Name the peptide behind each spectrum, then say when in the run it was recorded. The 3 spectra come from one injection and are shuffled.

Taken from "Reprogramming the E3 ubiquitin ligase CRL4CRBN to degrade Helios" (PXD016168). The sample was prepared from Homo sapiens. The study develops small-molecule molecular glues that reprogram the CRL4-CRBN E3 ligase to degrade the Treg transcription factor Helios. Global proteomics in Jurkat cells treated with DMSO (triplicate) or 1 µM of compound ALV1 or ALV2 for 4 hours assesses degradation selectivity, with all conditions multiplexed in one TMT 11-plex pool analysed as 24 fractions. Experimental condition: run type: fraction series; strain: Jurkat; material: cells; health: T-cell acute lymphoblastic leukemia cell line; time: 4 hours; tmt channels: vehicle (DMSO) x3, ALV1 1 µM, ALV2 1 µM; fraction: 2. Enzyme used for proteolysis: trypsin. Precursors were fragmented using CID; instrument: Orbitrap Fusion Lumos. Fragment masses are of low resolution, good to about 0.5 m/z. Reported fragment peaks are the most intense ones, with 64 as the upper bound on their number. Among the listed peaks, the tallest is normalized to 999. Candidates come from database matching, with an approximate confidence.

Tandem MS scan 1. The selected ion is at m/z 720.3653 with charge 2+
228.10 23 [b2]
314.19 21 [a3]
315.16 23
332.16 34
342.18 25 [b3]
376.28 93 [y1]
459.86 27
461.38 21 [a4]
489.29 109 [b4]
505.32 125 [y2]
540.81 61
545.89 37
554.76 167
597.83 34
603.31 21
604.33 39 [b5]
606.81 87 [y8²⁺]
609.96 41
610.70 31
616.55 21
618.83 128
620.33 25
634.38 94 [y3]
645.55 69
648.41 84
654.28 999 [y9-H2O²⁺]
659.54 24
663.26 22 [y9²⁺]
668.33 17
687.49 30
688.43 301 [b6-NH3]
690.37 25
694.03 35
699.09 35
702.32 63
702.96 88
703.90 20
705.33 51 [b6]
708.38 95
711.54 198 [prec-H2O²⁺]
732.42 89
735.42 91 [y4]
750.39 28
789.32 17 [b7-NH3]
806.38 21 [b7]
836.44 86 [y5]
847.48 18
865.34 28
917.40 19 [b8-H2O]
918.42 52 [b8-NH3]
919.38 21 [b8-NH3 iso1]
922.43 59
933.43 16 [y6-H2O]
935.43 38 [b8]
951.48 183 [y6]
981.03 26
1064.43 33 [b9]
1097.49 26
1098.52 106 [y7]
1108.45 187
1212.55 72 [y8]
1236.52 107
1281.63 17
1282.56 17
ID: NLNFDTTEEK(+229.16) (confident, 99%)
Elution time: 40.8 minutes

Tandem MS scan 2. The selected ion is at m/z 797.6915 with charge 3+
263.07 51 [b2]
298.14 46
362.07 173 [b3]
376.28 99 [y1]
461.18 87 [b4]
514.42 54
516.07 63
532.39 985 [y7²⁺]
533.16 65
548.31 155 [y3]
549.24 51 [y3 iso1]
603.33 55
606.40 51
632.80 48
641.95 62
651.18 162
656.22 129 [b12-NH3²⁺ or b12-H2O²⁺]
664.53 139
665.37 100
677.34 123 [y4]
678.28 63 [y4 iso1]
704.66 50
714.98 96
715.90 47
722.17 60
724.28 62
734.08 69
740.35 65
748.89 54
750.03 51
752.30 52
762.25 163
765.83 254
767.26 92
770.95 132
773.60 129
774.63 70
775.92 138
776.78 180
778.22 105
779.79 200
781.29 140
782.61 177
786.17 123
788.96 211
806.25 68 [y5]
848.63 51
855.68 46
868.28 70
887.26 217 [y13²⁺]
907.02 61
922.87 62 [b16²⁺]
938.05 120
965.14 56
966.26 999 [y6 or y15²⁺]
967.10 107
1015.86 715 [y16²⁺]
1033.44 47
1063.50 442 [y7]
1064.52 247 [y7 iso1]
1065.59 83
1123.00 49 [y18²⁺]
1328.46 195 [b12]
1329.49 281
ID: M(+15.99)DVVGTGQC(+57.02)HNIPC(+57.02)EEGDK(+229.16) (confident, 99%)
Elution time: 31.5 minutes

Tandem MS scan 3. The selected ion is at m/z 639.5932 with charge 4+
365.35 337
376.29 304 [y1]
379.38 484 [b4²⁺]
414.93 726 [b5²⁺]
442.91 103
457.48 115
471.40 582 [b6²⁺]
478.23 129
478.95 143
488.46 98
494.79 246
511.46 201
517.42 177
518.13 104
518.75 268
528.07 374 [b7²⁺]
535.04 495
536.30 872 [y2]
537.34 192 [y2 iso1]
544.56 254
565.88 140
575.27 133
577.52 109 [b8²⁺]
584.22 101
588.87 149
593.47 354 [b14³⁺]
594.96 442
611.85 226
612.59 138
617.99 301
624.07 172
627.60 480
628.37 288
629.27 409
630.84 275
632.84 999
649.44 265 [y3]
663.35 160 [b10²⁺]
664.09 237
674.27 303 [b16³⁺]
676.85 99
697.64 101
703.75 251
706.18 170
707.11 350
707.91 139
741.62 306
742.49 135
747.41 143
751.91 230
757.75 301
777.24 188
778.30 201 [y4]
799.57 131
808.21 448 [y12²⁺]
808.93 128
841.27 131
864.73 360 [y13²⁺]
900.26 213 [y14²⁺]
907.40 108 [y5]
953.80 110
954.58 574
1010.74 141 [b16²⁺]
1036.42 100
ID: (+229.16)-FGWHAIIVDGHSVEELC(+57.02)K(+229.16) (confident, 99%)
Elution time: 139.1 minutes